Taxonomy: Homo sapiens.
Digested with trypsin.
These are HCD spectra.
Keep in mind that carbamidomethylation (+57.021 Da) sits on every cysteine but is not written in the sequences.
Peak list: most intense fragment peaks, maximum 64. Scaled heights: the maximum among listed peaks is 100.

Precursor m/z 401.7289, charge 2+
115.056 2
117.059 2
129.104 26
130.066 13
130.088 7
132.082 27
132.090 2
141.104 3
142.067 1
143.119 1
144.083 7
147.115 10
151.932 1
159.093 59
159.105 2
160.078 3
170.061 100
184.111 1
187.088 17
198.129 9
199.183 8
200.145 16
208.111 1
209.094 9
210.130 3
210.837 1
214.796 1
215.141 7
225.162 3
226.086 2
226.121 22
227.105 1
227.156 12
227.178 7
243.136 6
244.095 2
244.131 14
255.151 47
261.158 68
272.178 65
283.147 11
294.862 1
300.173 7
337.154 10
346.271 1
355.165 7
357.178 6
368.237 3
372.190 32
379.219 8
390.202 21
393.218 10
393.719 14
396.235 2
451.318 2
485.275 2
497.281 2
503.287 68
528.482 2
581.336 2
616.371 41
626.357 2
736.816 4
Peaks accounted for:
129.104: y1-H2O
130.088: y1-NH3
147.115: y1
159.093: imm(W)
199.183: internal IL-CO
215.141: internal LE-CO
226.086: internal EN-H2O
227.178: internal IL
243.136: internal LE
244.095: internal EN
244.131: y2-NH3
261.158: y2
272.178: a2
300.173: b2
357.178: internal LEN
372.190: y3-H2O
390.202: y3
393.218: prec-NH3++
485.275: y4-H2O
503.287: y4
616.371: y5
Top hit: WILENK (99%)
PTMs: none
Elemental formula: C38H59N9O10
Backbone bonds with an ion: 5 of 5
Precursor neutral mass: 801.443 Da